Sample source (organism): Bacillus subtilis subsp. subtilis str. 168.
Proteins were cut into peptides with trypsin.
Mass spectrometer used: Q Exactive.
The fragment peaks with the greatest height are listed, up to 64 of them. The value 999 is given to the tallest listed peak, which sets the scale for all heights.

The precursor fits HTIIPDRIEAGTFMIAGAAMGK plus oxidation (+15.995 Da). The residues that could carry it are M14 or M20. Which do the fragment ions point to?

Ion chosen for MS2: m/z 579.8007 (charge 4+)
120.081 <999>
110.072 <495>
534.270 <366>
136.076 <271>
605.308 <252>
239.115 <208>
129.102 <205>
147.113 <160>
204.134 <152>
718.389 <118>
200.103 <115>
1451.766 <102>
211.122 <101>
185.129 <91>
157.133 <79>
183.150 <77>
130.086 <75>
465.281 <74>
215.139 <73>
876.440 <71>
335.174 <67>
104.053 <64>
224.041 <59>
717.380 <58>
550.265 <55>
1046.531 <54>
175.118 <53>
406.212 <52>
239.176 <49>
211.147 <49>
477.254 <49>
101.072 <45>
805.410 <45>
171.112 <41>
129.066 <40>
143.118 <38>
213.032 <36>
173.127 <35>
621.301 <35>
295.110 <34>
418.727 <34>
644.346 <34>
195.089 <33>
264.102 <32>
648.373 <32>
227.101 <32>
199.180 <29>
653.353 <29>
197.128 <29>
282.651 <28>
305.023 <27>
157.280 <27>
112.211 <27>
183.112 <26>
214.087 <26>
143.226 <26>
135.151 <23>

Fits M14, not M20: y(6) at 534.270, y(7) at 605.308 and y(8) at 718.389. Result: site M14, HTIIPDRIEAGTFM[+15.9949]IAGAAMGK.

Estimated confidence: confident, 99%
Interpreted peaks: 101.072 int. AG-28, 104.053 imm(M), 110.072 imm(H), 120.081 imm(F), 129.066 int. AG, 129.102 y(1)-18, 130.086 y(1)-17, 147.113 y(1), 157.133 int. IA-28, 185.129 int. IA, 197.128 int. TI-18, 200.103 int. AGA, 204.134 y(2), 211.122 a(2), 215.139 int. TI, 239.115 b(2), 295.110 int. FM[+15.9949], 335.174 y(3), 406.212 y(4), 465.281 b(4), 477.254 y(5), 534.270 y(6), 605.308 y(7), 621.301 y(13)^2, 644.346 b(12)-17^2, 717.380 b(13)-18^2, 718.389 y(8), 1451.766 b(13)